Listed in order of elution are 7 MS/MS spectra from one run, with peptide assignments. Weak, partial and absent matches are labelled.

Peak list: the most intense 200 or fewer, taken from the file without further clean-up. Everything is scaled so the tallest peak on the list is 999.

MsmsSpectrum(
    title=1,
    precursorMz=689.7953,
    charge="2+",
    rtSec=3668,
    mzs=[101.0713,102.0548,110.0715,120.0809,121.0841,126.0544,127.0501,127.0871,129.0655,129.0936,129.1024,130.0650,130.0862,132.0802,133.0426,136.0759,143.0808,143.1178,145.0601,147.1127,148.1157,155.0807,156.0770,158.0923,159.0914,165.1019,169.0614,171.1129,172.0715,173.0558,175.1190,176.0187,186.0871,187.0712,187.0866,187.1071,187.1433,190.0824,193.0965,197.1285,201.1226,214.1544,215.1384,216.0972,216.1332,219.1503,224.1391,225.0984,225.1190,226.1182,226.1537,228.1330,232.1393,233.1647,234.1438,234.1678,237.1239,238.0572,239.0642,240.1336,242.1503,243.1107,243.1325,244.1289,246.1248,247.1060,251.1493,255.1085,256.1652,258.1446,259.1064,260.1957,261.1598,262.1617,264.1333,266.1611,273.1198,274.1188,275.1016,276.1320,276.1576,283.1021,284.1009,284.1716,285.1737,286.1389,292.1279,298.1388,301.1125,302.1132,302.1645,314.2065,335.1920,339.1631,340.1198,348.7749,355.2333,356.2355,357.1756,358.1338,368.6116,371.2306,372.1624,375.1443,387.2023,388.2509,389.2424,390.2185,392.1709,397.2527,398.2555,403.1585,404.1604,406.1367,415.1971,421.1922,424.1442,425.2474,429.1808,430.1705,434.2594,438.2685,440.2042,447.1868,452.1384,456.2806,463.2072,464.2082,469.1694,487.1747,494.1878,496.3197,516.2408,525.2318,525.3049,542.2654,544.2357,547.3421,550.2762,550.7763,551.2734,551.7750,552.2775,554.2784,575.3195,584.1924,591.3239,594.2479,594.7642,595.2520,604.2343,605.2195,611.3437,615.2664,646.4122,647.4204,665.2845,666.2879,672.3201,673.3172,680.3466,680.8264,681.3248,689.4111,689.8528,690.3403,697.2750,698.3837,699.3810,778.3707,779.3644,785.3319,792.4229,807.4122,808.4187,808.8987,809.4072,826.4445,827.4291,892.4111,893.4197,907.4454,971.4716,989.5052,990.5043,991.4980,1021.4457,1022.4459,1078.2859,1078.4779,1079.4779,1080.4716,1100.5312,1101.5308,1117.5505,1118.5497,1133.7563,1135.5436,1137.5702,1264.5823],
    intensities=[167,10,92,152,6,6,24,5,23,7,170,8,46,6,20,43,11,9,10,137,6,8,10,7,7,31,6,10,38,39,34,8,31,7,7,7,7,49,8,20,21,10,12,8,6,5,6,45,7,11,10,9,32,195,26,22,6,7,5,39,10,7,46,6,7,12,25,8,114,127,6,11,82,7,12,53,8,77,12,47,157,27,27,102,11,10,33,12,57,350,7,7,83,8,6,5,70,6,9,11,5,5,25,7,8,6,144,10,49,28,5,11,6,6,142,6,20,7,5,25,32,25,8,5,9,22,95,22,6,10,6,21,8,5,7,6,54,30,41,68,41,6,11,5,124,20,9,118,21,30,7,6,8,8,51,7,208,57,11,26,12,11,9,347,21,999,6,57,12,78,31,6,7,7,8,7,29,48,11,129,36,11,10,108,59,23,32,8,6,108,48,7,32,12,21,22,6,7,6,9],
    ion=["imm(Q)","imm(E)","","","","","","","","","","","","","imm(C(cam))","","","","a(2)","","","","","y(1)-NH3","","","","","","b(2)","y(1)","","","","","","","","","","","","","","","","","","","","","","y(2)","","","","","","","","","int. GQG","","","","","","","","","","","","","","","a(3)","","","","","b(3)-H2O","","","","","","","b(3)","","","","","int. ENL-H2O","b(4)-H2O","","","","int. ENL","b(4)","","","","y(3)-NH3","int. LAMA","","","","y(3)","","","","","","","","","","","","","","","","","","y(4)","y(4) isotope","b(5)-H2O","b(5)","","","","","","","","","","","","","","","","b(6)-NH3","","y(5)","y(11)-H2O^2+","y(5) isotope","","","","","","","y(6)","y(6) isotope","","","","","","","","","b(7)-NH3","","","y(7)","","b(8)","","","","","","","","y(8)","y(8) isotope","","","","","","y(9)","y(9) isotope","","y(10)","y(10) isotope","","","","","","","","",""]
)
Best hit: N[Deamidated]GQGENLAMAC[Carbamidomethyl]GR
Assignment confidence: 90%
Other contenders: NGQ[Deamidated]GENLAMAC[Carbamidomethyl]GR (prob. 10%)

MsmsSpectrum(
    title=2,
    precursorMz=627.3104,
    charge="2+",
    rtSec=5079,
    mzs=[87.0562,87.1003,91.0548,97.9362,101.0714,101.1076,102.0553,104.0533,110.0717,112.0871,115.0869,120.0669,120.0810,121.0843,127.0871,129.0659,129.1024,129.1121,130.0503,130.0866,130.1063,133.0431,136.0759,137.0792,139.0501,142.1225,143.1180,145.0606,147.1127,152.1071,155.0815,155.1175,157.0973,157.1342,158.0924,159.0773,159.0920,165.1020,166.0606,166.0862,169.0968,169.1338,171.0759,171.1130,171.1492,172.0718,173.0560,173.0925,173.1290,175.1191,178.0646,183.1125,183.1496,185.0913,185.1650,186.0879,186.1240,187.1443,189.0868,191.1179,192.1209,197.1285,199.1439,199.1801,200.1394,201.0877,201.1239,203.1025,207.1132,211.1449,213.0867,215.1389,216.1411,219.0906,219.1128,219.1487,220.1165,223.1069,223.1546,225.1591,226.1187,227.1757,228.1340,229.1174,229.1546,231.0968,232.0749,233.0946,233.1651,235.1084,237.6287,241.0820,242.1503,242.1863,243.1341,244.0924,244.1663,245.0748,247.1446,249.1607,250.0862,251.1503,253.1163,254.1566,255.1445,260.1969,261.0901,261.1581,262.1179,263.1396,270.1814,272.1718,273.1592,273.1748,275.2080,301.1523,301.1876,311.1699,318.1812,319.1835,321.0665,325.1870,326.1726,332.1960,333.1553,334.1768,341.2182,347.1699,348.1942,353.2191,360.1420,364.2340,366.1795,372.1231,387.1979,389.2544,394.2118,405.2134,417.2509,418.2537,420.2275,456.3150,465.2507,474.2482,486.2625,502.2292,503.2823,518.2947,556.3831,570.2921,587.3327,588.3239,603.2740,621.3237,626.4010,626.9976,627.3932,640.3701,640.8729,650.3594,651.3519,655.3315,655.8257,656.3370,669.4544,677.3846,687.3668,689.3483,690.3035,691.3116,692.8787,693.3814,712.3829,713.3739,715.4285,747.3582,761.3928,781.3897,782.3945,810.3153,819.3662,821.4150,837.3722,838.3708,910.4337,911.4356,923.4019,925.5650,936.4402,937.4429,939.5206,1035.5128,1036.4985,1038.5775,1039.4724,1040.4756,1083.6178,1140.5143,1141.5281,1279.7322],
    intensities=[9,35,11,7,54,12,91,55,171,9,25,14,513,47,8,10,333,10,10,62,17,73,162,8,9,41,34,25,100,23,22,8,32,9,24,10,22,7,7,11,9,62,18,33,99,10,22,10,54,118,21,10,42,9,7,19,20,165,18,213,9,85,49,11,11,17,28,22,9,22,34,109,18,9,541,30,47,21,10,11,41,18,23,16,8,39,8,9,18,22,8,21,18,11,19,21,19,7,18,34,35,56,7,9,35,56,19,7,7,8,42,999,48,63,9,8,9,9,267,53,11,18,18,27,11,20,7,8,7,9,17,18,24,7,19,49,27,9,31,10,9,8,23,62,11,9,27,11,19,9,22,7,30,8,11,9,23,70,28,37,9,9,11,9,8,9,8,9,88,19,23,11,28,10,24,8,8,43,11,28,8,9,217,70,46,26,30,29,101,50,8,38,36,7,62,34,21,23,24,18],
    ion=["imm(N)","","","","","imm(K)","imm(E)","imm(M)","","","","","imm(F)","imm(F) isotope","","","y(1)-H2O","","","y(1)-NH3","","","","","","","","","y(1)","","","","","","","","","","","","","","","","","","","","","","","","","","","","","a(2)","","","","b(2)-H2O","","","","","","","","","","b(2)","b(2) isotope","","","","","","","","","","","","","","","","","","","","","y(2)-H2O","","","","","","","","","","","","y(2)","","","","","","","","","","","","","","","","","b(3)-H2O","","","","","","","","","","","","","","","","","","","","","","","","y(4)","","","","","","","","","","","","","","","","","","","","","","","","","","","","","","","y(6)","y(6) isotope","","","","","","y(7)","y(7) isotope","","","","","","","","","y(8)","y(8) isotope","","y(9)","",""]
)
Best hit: LTEEMFNELK
Assignment confidence: 98%

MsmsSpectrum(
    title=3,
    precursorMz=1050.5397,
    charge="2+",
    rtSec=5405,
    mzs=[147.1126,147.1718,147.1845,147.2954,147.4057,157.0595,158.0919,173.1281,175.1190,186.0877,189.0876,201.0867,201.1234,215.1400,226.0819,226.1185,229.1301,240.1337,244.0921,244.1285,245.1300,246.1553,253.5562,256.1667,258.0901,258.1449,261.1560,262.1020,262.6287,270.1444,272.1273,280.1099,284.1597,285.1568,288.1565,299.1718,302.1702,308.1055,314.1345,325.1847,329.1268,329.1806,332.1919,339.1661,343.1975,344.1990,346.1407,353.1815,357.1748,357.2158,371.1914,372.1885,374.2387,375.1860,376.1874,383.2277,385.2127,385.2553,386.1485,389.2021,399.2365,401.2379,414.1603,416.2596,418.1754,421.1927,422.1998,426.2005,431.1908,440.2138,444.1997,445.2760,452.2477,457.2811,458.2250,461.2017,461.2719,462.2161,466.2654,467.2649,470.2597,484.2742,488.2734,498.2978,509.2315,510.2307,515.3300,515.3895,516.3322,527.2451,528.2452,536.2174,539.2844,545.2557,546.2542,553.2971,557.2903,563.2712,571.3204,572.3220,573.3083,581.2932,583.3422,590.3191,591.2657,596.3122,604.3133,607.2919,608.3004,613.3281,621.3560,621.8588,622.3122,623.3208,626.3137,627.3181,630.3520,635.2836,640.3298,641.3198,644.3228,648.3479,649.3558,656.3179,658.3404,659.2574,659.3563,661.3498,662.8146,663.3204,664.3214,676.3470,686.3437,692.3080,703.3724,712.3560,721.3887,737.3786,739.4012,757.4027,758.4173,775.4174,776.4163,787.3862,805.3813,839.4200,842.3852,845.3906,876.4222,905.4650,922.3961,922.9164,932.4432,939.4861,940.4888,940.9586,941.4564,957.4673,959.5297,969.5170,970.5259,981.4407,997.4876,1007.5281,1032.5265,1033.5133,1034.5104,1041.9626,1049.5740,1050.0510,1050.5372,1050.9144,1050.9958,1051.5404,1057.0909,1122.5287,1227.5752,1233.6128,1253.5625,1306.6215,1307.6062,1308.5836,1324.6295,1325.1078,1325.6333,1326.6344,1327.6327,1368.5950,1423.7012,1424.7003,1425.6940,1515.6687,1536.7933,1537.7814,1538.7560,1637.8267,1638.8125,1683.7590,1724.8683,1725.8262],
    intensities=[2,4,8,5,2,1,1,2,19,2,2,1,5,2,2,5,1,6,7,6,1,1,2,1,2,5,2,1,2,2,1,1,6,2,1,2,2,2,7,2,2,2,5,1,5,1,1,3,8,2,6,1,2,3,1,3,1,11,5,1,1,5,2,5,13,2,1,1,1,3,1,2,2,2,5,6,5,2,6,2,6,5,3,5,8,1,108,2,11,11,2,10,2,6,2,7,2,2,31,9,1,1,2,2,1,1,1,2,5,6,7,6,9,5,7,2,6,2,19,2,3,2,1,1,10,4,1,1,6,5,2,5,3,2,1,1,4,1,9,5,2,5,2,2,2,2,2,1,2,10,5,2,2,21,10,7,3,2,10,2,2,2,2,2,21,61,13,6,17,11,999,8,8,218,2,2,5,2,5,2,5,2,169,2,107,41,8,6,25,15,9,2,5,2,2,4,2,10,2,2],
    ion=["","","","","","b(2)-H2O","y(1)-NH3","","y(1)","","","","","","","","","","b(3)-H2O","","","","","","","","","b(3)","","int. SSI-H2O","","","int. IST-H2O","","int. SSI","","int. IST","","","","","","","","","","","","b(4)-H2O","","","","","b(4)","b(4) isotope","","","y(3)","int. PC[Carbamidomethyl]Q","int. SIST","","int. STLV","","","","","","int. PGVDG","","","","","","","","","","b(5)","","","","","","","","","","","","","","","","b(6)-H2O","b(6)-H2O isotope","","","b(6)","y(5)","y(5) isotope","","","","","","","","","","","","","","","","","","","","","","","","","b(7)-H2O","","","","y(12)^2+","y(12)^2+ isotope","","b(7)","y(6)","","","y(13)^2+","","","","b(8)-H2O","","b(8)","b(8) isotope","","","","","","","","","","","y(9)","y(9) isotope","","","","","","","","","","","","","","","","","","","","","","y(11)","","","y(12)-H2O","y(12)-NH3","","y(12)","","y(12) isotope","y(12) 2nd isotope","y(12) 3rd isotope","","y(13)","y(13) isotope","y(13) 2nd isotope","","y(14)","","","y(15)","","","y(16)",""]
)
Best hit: SSSISTLVPC[Carbamidomethyl]QPGVDGEPIR at M+1
Assignment confidence: 90%

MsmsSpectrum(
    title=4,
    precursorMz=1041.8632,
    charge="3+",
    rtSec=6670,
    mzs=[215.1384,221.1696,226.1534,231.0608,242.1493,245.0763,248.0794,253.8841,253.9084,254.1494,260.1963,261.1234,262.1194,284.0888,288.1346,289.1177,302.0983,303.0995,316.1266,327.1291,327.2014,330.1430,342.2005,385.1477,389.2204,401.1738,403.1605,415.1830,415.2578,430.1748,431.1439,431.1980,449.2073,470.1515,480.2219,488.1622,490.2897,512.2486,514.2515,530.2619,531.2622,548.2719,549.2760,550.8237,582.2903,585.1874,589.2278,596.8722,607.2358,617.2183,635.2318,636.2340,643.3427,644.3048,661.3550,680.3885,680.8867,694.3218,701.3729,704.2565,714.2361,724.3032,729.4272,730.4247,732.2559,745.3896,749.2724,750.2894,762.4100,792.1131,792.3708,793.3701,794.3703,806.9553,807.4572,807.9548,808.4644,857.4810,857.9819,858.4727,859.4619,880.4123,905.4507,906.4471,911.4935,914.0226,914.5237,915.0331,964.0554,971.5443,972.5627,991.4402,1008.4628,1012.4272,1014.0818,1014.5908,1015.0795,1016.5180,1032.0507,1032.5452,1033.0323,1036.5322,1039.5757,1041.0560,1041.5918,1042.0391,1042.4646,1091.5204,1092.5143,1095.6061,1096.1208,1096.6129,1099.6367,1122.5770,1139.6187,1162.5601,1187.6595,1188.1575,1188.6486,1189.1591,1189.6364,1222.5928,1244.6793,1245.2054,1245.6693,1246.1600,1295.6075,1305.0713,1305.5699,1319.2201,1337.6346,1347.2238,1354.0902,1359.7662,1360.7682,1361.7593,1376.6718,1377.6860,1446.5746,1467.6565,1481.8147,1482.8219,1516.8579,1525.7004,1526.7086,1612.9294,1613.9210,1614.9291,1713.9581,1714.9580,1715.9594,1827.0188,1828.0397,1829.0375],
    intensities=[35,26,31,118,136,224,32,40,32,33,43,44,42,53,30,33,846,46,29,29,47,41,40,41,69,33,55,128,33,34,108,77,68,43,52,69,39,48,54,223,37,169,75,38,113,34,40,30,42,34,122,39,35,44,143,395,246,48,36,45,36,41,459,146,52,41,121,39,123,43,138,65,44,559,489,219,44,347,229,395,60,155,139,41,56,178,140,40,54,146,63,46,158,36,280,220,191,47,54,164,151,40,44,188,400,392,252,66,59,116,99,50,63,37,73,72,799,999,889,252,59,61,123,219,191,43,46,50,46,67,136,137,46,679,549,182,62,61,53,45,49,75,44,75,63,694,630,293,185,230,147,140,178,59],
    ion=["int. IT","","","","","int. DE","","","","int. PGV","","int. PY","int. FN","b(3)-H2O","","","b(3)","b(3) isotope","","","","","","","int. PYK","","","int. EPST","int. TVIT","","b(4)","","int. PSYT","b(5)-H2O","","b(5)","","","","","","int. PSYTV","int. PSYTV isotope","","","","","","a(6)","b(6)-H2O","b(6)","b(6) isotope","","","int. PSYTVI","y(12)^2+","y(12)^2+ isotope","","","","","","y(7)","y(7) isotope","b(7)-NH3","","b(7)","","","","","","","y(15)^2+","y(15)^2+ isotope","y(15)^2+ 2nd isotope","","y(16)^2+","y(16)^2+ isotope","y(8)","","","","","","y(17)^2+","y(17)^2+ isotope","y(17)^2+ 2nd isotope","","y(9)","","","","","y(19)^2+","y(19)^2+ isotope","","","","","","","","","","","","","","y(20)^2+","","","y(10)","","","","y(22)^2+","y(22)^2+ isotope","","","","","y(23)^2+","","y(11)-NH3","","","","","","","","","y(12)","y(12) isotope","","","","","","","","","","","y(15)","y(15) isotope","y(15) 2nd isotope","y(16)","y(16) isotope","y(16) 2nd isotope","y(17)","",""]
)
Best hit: DADEGFNPSYTVITPGVPYKIEPSTGVIR at M+1
Assignment confidence: 99%

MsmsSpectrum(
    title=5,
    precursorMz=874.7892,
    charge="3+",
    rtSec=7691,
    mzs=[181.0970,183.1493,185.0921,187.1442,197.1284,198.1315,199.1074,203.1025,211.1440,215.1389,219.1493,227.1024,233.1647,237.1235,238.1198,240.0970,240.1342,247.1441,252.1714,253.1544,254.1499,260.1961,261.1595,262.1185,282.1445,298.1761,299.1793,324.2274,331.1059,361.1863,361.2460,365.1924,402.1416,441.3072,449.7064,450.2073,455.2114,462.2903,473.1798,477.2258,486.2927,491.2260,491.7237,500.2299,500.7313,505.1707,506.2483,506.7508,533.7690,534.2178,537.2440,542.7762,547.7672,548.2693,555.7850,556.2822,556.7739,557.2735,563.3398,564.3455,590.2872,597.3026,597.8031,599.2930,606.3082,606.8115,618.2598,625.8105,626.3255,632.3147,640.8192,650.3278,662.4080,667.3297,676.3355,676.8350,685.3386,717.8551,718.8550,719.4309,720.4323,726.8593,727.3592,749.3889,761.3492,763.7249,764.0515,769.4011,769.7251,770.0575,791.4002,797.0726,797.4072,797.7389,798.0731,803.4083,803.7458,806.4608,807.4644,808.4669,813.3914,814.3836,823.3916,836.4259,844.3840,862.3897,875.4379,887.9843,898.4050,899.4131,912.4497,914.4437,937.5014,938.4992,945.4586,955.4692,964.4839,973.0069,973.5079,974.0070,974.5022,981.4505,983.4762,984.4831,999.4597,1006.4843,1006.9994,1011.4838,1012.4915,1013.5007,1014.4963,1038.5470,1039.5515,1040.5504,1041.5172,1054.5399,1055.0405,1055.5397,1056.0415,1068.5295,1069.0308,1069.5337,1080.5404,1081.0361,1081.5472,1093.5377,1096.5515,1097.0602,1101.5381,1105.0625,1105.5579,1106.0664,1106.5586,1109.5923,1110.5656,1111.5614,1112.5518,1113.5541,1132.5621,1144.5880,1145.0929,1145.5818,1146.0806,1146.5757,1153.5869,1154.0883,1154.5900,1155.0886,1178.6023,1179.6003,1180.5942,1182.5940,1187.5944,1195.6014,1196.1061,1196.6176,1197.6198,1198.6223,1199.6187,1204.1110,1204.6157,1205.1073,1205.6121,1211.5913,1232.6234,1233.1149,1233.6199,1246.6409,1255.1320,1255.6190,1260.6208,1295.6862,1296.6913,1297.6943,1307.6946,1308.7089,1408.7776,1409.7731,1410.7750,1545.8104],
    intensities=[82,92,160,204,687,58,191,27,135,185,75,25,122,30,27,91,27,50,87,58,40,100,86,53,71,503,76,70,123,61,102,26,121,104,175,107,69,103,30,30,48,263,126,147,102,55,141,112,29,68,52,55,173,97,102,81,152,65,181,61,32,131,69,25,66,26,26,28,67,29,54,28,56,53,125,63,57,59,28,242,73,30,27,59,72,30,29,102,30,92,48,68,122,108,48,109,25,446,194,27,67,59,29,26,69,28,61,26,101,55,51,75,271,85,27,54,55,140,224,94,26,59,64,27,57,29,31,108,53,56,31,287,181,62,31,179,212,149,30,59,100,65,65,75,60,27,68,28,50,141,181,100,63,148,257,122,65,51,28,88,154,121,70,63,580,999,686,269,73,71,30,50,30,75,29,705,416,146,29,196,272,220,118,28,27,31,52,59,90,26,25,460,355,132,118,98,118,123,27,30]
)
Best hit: not identified

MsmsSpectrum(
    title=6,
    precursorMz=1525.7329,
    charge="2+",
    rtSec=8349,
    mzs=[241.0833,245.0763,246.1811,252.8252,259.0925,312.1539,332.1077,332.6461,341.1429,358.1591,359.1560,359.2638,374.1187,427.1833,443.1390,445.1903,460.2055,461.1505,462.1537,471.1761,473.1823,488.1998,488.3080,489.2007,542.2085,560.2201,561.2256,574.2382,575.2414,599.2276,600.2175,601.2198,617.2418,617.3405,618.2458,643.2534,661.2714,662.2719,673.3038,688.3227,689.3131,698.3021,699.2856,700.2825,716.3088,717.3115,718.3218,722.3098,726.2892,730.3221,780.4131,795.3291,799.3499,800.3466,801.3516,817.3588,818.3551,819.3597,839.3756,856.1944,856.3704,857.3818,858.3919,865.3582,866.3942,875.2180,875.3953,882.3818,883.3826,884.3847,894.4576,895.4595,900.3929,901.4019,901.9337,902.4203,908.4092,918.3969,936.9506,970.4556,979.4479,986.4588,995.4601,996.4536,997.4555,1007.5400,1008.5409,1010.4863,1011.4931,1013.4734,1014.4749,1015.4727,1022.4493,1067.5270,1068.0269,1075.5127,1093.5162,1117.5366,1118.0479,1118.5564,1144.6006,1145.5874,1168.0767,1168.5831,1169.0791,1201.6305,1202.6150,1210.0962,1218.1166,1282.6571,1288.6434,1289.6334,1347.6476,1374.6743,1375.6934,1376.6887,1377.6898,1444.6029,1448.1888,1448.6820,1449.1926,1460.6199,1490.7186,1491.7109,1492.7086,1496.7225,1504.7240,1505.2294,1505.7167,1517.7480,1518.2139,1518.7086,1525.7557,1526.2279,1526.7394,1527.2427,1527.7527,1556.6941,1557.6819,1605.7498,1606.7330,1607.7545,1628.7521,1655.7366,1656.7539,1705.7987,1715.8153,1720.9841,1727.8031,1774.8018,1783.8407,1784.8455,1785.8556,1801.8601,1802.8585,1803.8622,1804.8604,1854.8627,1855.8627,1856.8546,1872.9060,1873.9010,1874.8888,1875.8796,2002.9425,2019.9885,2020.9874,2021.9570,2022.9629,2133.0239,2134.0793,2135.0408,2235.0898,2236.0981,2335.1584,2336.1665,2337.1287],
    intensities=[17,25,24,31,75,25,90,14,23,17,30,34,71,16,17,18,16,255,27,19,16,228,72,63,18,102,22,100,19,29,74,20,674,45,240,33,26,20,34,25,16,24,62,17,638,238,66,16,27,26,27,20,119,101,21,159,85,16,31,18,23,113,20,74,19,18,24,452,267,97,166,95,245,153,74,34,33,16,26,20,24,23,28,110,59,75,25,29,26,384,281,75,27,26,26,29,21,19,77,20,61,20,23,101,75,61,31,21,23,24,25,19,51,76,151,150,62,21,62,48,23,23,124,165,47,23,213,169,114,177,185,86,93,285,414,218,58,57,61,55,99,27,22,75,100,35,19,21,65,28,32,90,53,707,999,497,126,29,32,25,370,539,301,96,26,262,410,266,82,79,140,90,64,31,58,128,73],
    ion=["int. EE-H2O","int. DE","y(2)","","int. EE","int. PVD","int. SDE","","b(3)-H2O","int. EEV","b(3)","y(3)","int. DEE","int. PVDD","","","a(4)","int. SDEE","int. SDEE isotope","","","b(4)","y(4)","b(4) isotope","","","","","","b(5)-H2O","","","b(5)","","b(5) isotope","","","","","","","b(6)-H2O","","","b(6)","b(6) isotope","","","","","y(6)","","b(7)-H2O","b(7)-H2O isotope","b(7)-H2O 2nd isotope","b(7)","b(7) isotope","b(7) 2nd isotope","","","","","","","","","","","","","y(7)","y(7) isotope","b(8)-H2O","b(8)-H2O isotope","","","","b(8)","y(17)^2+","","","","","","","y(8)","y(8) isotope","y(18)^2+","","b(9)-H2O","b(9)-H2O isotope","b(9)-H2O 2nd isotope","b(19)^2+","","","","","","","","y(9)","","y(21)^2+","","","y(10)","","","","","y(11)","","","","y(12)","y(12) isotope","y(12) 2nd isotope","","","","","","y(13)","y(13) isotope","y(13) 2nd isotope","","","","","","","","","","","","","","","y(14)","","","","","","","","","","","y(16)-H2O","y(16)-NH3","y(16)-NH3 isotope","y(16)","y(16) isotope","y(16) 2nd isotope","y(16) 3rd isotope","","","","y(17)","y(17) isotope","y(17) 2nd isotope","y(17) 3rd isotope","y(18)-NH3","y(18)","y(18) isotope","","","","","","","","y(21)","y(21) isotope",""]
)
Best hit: [Carbamyl]-LSDEEVTTLFAPVDDSSGHINYEELVK
Assignment confidence: 90%

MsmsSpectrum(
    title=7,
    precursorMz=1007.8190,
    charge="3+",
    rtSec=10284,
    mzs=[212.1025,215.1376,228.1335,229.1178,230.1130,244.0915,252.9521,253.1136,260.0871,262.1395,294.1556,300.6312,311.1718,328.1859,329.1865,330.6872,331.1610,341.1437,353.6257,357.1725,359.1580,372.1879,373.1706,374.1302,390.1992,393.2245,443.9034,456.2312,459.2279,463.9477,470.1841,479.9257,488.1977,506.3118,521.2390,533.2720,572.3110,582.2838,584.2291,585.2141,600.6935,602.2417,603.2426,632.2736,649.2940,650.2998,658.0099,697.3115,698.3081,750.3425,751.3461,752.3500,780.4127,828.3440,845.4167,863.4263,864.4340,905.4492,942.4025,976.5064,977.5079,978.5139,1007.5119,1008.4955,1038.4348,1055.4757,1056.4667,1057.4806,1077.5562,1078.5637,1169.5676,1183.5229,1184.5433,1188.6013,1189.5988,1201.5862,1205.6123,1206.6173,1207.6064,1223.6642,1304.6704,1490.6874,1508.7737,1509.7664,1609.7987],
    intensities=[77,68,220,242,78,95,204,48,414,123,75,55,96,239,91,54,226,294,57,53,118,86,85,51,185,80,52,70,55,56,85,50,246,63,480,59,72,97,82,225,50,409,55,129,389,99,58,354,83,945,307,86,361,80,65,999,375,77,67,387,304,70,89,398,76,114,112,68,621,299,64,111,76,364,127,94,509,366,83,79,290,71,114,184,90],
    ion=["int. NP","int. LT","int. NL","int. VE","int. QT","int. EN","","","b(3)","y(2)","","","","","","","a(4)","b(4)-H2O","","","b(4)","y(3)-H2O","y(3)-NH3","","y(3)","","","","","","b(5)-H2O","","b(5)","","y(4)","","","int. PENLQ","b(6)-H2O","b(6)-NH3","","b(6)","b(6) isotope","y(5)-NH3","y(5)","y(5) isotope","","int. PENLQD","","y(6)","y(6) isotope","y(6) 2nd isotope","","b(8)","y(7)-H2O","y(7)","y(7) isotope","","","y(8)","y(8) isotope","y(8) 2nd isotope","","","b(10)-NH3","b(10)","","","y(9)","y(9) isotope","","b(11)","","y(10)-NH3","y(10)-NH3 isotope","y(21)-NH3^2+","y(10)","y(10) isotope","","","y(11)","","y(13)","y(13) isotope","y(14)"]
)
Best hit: SGDVENPENLQDLTGFVQTLLTQMQDK at M+1
Assignment confidence: 85%
Other contenders: SGDVENPEN[Deamidated]LQDLTGFVQTLLTQMQDK (prob. 5%); SGDVENPENLQ[Deamidated]DLTGFVQTLLTQMQDK (prob. 5%)

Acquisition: Material from Nematostella vectensis was analysed. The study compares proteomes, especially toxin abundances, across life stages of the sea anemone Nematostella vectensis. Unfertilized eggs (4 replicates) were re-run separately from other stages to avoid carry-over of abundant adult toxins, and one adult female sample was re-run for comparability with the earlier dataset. Proteins were cut into peptides with trypsin. The instrument in this experiment was Q Exactive; ions were fragmented by HCD.